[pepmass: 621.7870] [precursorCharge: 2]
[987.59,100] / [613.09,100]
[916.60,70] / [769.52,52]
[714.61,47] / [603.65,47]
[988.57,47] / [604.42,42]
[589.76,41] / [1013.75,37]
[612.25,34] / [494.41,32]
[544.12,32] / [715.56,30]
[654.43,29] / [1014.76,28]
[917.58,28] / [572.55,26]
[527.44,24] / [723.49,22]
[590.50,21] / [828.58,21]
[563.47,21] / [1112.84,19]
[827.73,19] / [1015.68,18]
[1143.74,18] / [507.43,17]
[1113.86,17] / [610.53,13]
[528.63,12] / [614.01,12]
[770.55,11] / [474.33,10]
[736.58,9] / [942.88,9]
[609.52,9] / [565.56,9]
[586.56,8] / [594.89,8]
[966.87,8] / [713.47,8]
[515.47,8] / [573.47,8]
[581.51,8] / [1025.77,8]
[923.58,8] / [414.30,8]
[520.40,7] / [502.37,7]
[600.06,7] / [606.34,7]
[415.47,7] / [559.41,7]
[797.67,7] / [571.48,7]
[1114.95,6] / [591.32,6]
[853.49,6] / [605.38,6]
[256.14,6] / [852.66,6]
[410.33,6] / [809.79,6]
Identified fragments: 507.43 y5, 654.43 y6, 769.52 y7, 916.60 y8, 987.59 y9, 494.41 y9^2, 544.12 y10^2, 1143.74 y11, 572.55 y11^2, 474.33 b5, 736.58 b7, 563.47 y11-18^2, 571.48 b6-18, 613.09 prec-18^2, 770.55 y7 iso1, 917.58 y8 iso1, 988.57 y9 iso1
Peptide call: VGVAM[Oxidation]DFSEGSK
Reliability: confident, 99%
Formula: C52H83N13O20S
Bond coverage: 7 of 11
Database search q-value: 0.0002
From protein: UspA domain-containing protein (SELMODRAFT_155902, D8RRV6)
Location: 9-20
Taxon: Selaginella moellendorffii
Neutral mass: 1241.559 Da
Order taken from the database: S8-K12

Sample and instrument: The sample comes from Selaginella moellendorffii. The sample: run type: fraction series; material: green tissue; extract: native protein extract, size exclusion chromatography; fraction: SEC fraction 12. Proteins were subjected to digestion with trypsin. Note that the instrument was Orbitrap Fusion Lumos. Expect fragment mass errors of up to 0.5 m/z.